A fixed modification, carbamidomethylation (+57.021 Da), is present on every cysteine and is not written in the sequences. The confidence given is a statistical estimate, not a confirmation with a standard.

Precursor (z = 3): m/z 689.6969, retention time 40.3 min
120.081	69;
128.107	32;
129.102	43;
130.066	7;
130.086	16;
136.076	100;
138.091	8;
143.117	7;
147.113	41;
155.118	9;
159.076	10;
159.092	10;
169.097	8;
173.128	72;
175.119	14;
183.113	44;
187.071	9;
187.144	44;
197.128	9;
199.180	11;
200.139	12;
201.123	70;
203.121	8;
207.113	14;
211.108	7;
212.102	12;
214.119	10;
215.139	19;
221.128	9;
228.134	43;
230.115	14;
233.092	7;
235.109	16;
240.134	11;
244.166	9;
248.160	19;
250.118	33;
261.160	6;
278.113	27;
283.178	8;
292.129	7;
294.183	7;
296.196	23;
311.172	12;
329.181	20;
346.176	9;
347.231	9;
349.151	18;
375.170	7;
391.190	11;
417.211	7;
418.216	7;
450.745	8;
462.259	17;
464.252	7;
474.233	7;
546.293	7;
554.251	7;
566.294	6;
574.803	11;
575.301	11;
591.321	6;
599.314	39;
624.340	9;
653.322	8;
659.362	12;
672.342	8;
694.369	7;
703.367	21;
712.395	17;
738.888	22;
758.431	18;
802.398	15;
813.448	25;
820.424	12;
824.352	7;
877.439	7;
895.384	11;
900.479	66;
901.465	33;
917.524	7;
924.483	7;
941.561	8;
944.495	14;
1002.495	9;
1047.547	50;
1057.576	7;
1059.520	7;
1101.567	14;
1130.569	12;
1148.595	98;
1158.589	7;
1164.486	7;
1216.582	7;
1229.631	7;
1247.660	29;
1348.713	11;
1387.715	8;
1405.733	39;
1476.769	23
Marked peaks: 147.113 y1 +K, 248.160 y2 +T, 347.231 y3 +V, 462.259 y4 +D, 599.314 y5 +H, 712.395 y6 +L, 813.448 y7 +T, 900.479 y8 +S, 450.745 y8(2+), 1047.547 y9 +F, 1148.595 y10 +T, 574.803 y10(2+), 1247.660 y11 +V, 624.340 y11(2+), 1348.713 y12 +T, 1405.733 y13 +G, 703.367 y13(2+), 1476.769 y14 +A, 738.888 y14(2+), 877.439 y16(2+) +NY, 201.123 b2 +VT, 820.424 b8, 129.102 y1-18, 130.086 y1-17, 1387.715 y13-18, 694.369 y13-18(2+), 183.113 b2-18, 296.196 b3-18, 173.128 a2, 159.076 int GT, 187.144 int TL-28, 197.128 int TL-18, 200.139 int LN-28, 207.113 int YA-28, 212.102 int AGT-18, 215.139 int TL, 228.134 int LN, 230.115 int AGT, 235.109 int YA, 250.118 int NY-28, 278.113 int NY, 292.129 int YAG, 311.172 int TLN-18, 329.181 int TLN, 349.151 int NYA, 120.081 imm(F), 136.076 imm(Y), 575.301 y10(2+) iso1
Sequences that fit: {"VTLNYAGTVTFSTLHDVTK": "near certain, 99%"}
Modified residues: none | Monoisotopic mass: 2066.0684 Da | Cleavages seen: 16 of 18

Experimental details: Proteolysis was carried out with trypsin. Which instrument and fragmentation? Q Exactive HF and HCD.